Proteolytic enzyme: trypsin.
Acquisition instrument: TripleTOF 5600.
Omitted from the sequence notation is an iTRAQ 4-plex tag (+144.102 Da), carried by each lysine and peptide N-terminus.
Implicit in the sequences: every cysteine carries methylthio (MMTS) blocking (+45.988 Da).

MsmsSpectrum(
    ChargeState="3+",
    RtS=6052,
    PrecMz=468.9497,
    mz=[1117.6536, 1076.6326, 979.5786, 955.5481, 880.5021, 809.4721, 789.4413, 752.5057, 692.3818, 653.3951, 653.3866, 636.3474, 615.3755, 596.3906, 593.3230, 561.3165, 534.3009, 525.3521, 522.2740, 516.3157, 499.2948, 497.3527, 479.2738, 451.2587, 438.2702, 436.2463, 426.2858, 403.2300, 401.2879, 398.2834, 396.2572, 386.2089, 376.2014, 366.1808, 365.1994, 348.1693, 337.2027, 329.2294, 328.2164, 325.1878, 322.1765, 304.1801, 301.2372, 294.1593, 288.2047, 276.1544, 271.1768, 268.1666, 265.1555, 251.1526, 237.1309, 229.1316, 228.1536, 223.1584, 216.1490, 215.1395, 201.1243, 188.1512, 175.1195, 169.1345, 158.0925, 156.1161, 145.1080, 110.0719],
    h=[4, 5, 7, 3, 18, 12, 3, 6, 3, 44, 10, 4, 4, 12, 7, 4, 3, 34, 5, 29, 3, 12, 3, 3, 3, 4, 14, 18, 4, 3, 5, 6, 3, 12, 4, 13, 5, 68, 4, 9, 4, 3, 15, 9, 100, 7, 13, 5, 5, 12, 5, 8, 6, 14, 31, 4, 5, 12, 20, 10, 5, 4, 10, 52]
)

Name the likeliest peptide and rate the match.
ALPVAGVHLDLR
Match confidence: almost certain
Other candidates: n/a

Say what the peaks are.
{"y2": 288.20, "b2": 329.23, "immonium H": 110.07, "b4": 525.35, "b1": 216.15, "y4": 516.32, "y1": 175.12, "y8": 880.50, "y3": 403.23, "a2": 301.24, "int(HL-28)": 223.16, "b3": 426.29, "y2-17": 271.18, "int(HL)": 251.15, "int(HLD)": 366.18, "y7": 809.47, "a1": 188.15, "b5": 596.39, "int(PVAG)": 325.19, "int(GVH)": 294.16, "y9": 979.58, "y3-17": 386.21, "int(PVA)": 268.17, "y10": 1076.63, "y1-17": 158.09, "y5-17": 636.35, "b10": 1117.65, "int(PVAGVH)": 561.32, "y4-17": 499.29, "a3": 398.28}